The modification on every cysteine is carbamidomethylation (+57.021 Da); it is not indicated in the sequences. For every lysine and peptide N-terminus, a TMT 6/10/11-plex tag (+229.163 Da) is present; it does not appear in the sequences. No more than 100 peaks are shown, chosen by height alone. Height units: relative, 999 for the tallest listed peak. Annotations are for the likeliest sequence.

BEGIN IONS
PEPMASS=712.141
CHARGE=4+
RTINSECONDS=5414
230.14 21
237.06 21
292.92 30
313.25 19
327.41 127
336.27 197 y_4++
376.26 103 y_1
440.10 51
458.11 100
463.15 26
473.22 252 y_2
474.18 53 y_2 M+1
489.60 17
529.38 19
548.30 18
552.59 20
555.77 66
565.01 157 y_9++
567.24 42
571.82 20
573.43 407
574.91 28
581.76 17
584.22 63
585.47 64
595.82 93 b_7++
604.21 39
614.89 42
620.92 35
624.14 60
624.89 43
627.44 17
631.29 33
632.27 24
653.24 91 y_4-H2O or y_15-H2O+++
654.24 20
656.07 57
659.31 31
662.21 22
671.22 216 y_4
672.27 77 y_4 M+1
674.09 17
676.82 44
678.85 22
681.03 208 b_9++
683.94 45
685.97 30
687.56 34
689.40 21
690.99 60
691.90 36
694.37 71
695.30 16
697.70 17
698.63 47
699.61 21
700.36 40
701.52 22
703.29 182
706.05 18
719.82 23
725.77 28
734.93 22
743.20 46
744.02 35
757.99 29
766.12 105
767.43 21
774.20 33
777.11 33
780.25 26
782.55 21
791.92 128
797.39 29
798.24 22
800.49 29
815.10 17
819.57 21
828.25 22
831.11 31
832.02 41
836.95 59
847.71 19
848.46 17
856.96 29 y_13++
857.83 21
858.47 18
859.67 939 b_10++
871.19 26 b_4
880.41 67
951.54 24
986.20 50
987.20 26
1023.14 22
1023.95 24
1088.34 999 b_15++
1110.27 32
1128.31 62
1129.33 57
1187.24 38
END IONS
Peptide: W[+31.9898]FYIDFGGLKPSGSEPTPK
Est. probability: 85%
Bond coverage: 8 of 18; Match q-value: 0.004; Source protein: Electrogenic aspartate/glutamate antiporter SLC25A12, mitochondrial (Slc25a12, Q8BH59); Protein positions: 604-622; Taxon: Mus musculus; Measured neutral mass: 2844.535 Da; Residues whose order the peaks leave open: W1-I4, D5-F6, G8-L9, P11-E15, P16-T17

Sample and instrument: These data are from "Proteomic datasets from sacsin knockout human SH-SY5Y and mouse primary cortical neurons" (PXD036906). The origin of the sample is Mus musculus. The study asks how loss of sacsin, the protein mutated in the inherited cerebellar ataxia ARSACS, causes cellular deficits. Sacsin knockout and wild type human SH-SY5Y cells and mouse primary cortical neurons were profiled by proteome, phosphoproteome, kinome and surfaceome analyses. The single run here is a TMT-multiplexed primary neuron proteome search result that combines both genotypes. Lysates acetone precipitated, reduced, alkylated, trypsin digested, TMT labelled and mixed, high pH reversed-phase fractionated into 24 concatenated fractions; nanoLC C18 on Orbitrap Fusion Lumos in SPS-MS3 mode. Protease used: trypsin. The fragmentation method was CID. Fragment tolerance: 0.5 m/z.